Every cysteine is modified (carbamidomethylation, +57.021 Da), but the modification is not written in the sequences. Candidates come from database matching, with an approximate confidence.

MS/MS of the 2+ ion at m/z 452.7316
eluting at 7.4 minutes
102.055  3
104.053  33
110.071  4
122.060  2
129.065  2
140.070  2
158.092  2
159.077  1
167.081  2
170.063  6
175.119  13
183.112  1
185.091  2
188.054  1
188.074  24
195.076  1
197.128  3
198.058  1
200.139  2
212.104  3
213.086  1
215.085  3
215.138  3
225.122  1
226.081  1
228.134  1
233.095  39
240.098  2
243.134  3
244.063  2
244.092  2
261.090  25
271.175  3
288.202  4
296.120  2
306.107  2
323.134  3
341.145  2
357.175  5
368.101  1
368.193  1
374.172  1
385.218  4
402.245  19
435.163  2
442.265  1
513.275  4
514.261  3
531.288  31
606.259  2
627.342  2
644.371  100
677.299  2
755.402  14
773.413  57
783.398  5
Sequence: MELENIR (confidence 0.99)
Mods: none | Calculated monoisotopic mass: 903.4484 Da | Precursor error: +0.3 ppm | Intensity explained: 81% | Bonds covered: 6 of 6 | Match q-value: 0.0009
Fragment matches:
102.06 Imm-E
104.05 Imm-M
158.09 y1-17
175.12 y1
200.14 internal NI-28
215.14 internal EL-28
225.12 internal EL-18
226.08 internal EN-18
228.13 internal NI
233.10 a2
243.13 internal EL
244.09 internal EN
261.09 b2
271.18 y2-17
288.20 y2
357.18 internal LEN
374.17 b3
385.22 y3-17
402.25 y3
513.28 y4-18
514.26 y4-17
531.29 y4
627.34 y5-17
644.37 y5
755.40 y6-18
773.41 y6

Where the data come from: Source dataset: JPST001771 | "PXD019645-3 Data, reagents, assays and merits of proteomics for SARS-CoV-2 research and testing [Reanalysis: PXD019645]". The sample: material: cells. The protease used was trypsin. For these measurements the instrument was Orbitrap Fusion Lumos.